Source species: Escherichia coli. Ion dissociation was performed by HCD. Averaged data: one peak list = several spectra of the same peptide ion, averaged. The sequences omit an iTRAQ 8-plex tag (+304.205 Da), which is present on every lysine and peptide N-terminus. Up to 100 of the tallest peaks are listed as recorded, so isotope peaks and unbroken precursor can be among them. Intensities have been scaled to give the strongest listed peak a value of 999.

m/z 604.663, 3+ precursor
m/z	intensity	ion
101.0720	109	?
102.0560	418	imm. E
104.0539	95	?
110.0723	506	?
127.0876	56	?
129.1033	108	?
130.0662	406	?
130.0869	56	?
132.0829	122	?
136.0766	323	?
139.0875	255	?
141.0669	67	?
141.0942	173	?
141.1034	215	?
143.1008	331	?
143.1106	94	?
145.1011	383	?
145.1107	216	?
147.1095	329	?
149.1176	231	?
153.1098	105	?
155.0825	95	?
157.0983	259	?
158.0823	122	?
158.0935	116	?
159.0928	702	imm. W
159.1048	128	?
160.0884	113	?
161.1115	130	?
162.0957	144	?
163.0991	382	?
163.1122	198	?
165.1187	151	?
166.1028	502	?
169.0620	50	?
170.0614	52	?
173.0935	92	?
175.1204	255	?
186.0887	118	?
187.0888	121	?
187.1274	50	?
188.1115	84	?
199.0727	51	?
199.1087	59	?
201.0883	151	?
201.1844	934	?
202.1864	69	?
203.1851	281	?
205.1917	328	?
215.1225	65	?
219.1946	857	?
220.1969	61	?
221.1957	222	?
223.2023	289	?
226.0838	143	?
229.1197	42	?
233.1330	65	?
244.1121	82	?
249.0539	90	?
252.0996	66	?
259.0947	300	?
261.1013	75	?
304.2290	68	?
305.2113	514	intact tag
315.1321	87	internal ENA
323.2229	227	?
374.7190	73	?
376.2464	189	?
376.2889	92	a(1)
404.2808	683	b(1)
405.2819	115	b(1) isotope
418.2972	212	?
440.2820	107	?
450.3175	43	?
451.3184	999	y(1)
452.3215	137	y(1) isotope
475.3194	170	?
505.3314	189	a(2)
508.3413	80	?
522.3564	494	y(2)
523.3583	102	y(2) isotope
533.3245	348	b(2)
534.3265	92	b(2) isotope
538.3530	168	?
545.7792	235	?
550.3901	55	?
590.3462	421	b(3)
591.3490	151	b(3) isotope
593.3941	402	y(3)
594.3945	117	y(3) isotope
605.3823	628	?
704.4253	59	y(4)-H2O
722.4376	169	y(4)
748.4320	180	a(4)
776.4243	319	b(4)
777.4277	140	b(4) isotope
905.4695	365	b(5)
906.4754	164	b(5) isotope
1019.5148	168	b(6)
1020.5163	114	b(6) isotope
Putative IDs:
1) VEGWENAEAAK - 99%
From protein: Inorganic pyrophosphatase (ppa, P0A7A9)
Protein positions: 153-163
Order not fixed by the main ion series: none